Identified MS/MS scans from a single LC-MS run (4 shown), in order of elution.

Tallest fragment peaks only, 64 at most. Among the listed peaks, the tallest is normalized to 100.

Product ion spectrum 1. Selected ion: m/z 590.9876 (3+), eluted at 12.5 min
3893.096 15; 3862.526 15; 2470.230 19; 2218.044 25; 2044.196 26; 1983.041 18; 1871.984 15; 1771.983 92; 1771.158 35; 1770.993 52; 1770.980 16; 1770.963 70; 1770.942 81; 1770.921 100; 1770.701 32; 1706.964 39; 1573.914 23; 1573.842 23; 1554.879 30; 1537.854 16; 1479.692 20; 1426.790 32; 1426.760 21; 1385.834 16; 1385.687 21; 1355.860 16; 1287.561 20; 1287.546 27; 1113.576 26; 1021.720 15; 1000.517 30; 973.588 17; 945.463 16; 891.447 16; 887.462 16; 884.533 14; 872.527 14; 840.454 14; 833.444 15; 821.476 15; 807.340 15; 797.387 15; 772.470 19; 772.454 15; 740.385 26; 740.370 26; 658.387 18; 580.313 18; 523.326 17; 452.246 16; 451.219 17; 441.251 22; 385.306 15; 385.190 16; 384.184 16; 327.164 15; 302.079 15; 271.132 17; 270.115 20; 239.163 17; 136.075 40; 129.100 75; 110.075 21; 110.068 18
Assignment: TDKTLVLLM[+15.9949]GKEGVHGG
P(correct): 0.90
Protein match: Profilin-1 (PFN1, P07737)
Assignments:
3893.096 15 = ?; 3862.526 15 = ?; 2470.230 19 = ?; 2218.044 25 = ?; 2044.196 26 = ?; 1983.041 18 = ?; 1871.984 15 = ?; 1771.983 92 = ?; 1771.158 35 = ?; 1770.993 52 = ?; 1770.980 16 = ?; 1770.963 70 = ?; 1770.942 81 = p; 1770.921 100 = ?; 1770.701 32 = ?; 1706.964 39 = ?; 1573.914 23 = ?; 1573.842 23 = ?; 1554.879 30 = y15; 1537.854 16 = y15-NH3; 1479.692 20 = ?; 1426.790 32 = ?; 1426.760 21 = y14; 1385.834 16 = ?; 1385.687 21 = ?; 1355.860 16 = ?; 1287.561 20 = ?; 1287.546 27 = ?; 1113.576 26 = y11; 1021.720 15 = ?; 1000.517 30 = ?; 973.588 17 = ?; 945.463 16 = ?; 891.447 16 = ?; 887.462 16 = ?; 884.533 14 = b8; 872.527 14 = ?; 840.454 14 = ?; 833.444 15 = ?; 821.476 15 = ?; 807.340 15 = ?; 797.387 15 = ?; 772.470 19 = ?; 772.454 15 = ?; 740.385 26 = ?; 740.370 26 = y8; 658.387 18 = b6; 580.313 18 = ?; 523.326 17 = ?; 452.246 16 = ?; 451.219 17 = ?; 441.251 22 = ?; 385.306 15 = ?; 385.190 16 = ?; 384.184 16 = ?; 327.164 15 = b3-H2O; 302.079 15 = ?; 271.132 17 = ?; 270.115 20 = y3; 239.163 17 = ?; 136.075 40 = ?; 129.100 75 = ?; 110.075 21 = ?; 110.068 18 = ?

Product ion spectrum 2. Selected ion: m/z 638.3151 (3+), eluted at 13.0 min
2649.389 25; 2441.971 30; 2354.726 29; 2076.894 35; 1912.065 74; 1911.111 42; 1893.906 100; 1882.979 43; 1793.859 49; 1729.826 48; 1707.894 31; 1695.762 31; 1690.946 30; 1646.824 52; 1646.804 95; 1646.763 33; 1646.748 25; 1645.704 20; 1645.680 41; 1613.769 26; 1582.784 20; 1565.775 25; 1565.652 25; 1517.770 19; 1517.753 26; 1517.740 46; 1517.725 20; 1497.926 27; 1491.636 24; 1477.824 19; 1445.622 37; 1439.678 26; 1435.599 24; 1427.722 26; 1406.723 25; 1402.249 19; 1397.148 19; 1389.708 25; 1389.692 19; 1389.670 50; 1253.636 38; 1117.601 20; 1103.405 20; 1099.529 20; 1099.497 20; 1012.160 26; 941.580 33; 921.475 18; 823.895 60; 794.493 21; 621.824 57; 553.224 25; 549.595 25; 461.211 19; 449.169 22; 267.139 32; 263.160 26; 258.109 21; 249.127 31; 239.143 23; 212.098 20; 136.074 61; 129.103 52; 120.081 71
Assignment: APKKQIQFADDM[+15.9949]QEFT
P(correct): 0.90
Protein match: S-adenosylhomocysteine hydrolase-like protein 1 (AHCYL1, O43865)
Assignments:
2649.389 25 = ?; 2441.971 30 = ?; 2354.726 29 = ?; 2076.894 35 = ?; 1912.065 74 = ?; 1911.111 42 = ?; 1893.906 100 = ?; 1882.979 43 = ?; 1793.859 49 = b15; 1729.826 48 = ?; 1707.894 31 = ?; 1695.762 31 = ?; 1690.946 30 = ?; 1646.824 52 = ?; 1646.804 95 = b14; 1646.763 33 = ?; 1646.748 25 = ?; 1645.704 20 = ?; 1645.680 41 = ?; 1613.769 26 = ?; 1582.784 20 = b14-CH4SO; 1565.775 25 = ?; 1565.652 25 = ?; 1517.770 19 = ?; 1517.753 26 = ?; 1517.740 46 = b13; 1517.725 20 = ?; 1497.926 27 = ?; 1491.636 24 = ?; 1477.824 19 = ?; 1445.622 37 = ?; 1439.678 26 = ?; 1435.599 24 = ?; 1427.722 26 = ?; 1406.723 25 = ?; 1402.249 19 = ?; 1397.148 19 = ?; 1389.708 25 = ?; 1389.692 19 = b12; 1389.670 50 = ?; 1253.636 38 = ?; 1117.601 20 = ?; 1103.405 20 = ?; 1099.529 20 = ?; 1099.497 20 = ?; 1012.160 26 = ?; 941.580 33 = ?; 921.475 18 = ?; 823.895 60 = b14(2+); 794.493 21 = b7; 621.824 57 = b11(2+); 553.224 25 = ?; 549.595 25 = ?; 461.211 19 = ?; 449.169 22 = internal-FADD; 267.139 32 = y2; 263.160 26 = ?; 258.109 21 = ?; 249.127 31 = y2-H2O; 239.143 23 = ?; 212.098 20 = ?; 136.074 61 = ?; 129.103 52 = ?; 120.081 71 = F immonium

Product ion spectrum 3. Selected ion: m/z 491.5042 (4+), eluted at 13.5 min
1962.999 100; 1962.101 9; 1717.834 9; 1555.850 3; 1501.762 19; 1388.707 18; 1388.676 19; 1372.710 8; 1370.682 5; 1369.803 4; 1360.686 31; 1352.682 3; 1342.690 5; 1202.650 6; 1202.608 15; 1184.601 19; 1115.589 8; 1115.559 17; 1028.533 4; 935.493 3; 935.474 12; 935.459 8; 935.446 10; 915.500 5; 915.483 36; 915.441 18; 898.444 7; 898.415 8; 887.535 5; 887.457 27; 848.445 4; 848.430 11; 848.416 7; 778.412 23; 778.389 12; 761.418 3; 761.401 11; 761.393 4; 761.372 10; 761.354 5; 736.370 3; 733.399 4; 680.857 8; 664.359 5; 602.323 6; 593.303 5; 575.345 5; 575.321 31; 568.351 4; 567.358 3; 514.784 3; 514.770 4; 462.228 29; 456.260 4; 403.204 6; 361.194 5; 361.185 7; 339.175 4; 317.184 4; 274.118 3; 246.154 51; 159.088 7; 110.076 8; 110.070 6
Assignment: RRSTYNHLSSWLTDAR
P(correct): 0.99
Protein match: Ras-related protein Rab-14 (RAB14, P61106)
Assignments:
1962.999 100 = ?; 1962.101 9 = ?; 1717.834 9 = b14; 1555.850 3 = ?; 1501.762 19 = b12; 1388.707 18 = ?; 1388.676 19 = b11; 1372.710 8 = ?; 1370.682 5 = b11-H2O; 1369.803 4 = ?; 1360.686 31 = a11; 1352.682 3 = ?; 1342.690 5 = ?; 1202.650 6 = ?; 1202.608 15 = b10; 1184.601 19 = b10-H2O; 1115.589 8 = ?; 1115.559 17 = b9; 1028.533 4 = b8; 935.493 3 = ?; 935.474 12 = ?; 935.459 8 = y8; 935.446 10 = ?; 915.500 5 = ?; 915.483 36 = ?; 915.441 18 = b7; 898.444 7 = ?; 898.415 8 = b7-NH3; 887.535 5 = ?; 887.457 27 = a7; 848.445 4 = ?; 848.430 11 = y7; 848.416 7 = ?; 778.412 23 = ?; 778.389 12 = b6; 761.418 3 = ?; 761.401 11 = ?; 761.393 4 = y6; 761.372 10 = b6-NH3; 761.354 5 = ?; 736.370 3 = ?; 733.399 4 = ?; 680.857 8 = ?; 664.359 5 = b5; 602.323 6 = ?; 593.303 5 = y10(2+); 575.345 5 = ?; 575.321 31 = y5; 568.351 4 = ?; 567.358 3 = ?; 514.784 3 = ?; 514.770 4 = b8(2+); 462.228 29 = y4; 456.260 4 = ?; 403.204 6 = ?; 361.194 5 = ?; 361.185 7 = y3; 339.175 4 = ?; 317.184 4 = ?; 274.118 3 = internal-SW; 246.154 51 = y2; 159.088 7 = ?; 110.076 8 = ?; 110.070 6 = H immonium

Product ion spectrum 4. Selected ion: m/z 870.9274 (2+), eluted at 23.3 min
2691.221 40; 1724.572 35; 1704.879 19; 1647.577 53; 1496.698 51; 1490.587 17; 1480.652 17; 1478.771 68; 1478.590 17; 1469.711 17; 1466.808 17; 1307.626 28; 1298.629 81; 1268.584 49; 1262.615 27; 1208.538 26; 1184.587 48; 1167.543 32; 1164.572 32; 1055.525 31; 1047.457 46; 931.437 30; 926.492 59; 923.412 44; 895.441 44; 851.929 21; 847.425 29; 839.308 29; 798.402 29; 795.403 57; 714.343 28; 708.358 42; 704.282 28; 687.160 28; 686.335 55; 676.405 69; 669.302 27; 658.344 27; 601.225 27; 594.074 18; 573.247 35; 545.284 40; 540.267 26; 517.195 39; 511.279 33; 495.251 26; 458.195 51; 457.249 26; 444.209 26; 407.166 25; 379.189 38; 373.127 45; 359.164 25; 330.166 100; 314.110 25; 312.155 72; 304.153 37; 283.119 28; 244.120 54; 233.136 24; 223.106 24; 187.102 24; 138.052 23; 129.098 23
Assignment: LDTLNEESYKDSTLI
P(correct): 0.90
Protein match: 14-3-3 protein beta/alpha (YWHAB, P31946)
Assignments:
2691.221 40 = ?; 1724.572 35 = ?; 1704.879 19 = ?; 1647.577 53 = ?; 1496.698 51 = b13; 1490.587 17 = ?; 1480.652 17 = ?; 1478.771 68 = ?; 1478.590 17 = ?; 1469.711 17 = ?; 1466.808 17 = ?; 1307.626 28 = ?; 1298.629 81 = y11; 1268.584 49 = ?; 1262.615 27 = ?; 1208.538 26 = ?; 1184.587 48 = y10; 1167.543 32 = y10-NH3; 1164.572 32 = ?; 1055.525 31 = y9; 1047.457 46 = b9-H2O; 931.437 30 = ?; 926.492 59 = y8; 923.412 44 = ?; 895.441 44 = ?; 851.929 21 = ?; 847.425 29 = ?; 839.308 29 = ?; 798.402 29 = ?; 795.403 57 = ?; 714.343 28 = ?; 708.358 42 = ?; 704.282 28 = ?; 687.160 28 = ?; 686.335 55 = b6; 676.405 69 = y6; 669.302 27 = b6-NH3; 658.344 27 = a6; 601.225 27 = ?; 594.074 18 = ?; 573.247 35 = ?; 545.284 40 = ?; 540.267 26 = b5-NH3; 517.195 39 = ?; 511.279 33 = ?; 495.251 26 = ?; 458.195 51 = ?; 457.249 26 = ?; 444.209 26 = ?; 407.166 25 = ?; 379.189 38 = ?; 373.127 45 = ?; 359.164 25 = ?; 330.166 100 = b3; 314.110 25 = ?; 312.155 72 = b3-H2O; 304.153 37 = ?; 283.119 28 = ?; 244.120 54 = ?; 233.136 24 = ?; 223.106 24 = ?; 187.102 24 = ?; 138.052 23 = ?; 129.098 23 = ?

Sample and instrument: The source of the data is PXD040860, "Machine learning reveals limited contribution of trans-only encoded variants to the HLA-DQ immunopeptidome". Biological source: Homo sapiens. Experimental condition: run type: fraction series; material: HLA-homozygous B lymphoblastoid cells; medium: RPMI with 15% fetal bovine serum and sodium pyruvate; extract: HLA-DQ-bound peptides (SPVL3 antibody affinity eluate); fraction: RP-HPLC fraction 21. Measurement was carried out with no protease digestion. The mass spectrometer was TripleTOF 5600.